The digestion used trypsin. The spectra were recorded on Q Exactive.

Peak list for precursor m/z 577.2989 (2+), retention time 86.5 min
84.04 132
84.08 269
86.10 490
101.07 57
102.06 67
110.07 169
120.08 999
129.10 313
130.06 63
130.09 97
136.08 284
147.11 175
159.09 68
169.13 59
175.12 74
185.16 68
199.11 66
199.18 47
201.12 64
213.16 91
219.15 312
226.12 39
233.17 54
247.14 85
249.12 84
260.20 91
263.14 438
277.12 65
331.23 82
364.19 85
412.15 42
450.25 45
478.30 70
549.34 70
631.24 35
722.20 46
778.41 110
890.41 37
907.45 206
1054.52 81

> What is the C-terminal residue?
Lysine, symbol K.

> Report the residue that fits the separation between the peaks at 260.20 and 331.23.
Spacing 71.03 -> alanine (A), residue mass 71.04.

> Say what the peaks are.
120.08 immonium F | 86.10 immonium L/I | 129.10 y1-H2O | 219.15 a2 | 84.08 immonium K-NH3 | 907.45 y8 | 147.11 y1 | 84.04 immonium E-H2O | 778.41 y7 | 130.09 y1-NH3 | 260.20 y2 | 247.14 b2 | 249.12 FE-CO internal | 331.23 y3 | 1054.52 y9 | 549.34 y5 | 478.30 y4 | 102.06 immonium E | 277.12 FE internal

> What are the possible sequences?
VFENDAFALK (high)